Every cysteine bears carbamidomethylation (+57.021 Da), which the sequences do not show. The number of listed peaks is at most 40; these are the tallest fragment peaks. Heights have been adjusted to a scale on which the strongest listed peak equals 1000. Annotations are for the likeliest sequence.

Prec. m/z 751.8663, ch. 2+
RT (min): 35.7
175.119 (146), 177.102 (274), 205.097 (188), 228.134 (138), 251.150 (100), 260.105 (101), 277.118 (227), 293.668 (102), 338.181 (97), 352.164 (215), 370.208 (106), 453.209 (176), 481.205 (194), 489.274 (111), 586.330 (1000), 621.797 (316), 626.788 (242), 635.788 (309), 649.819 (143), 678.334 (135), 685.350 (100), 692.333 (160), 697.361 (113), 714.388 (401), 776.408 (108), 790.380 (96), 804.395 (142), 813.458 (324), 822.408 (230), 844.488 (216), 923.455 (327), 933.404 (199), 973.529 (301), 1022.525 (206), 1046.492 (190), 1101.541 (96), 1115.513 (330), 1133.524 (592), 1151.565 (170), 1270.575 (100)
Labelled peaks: 1133.524 is b10; 1115.513 is b10-H2O; 923.455 is y8; 635.788 is b11(2+); 177.102 is a2; 626.788 is b11-H2O(2+); 822.408 is y7; 277.118 is FE internal; 352.164 is b3; 1022.525 is y9; 933.404 is b8; 481.205 is b4; 1046.492 is b9; 205.097 is b2; 453.209 is a4; 1151.565 is y10; 692.333 is b12(2+); 649.819 is y11(2+); 804.395 is y7-H2O; 370.208 is y3; 685.350 is y6; 1270.575 is b11; 251.150 is HL internal; 338.181 is VTH internal
Best hit: GFFEVTHDISHLT
Conf.: very high
Not ruled out: none
Chemical formula: C69H99N17O21
Theoretical neutral mass: 1501.7201 Da
Precursor error: -1.4 ppm
Bonds covered: 11 of 12
Cleavage: one end was not made by the enzyme

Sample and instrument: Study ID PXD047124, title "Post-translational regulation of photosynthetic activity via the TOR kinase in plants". Sample from Nicotiana benthamiana. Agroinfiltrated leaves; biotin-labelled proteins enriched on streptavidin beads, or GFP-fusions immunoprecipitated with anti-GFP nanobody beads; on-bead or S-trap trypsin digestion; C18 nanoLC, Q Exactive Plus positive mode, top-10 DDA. Sample conditions: material: leaf; treatment: AZD-8055 (TOR inhibitor); dose: 10 µM. The protease here was trypsin. Fragmentation was carried out by HCD.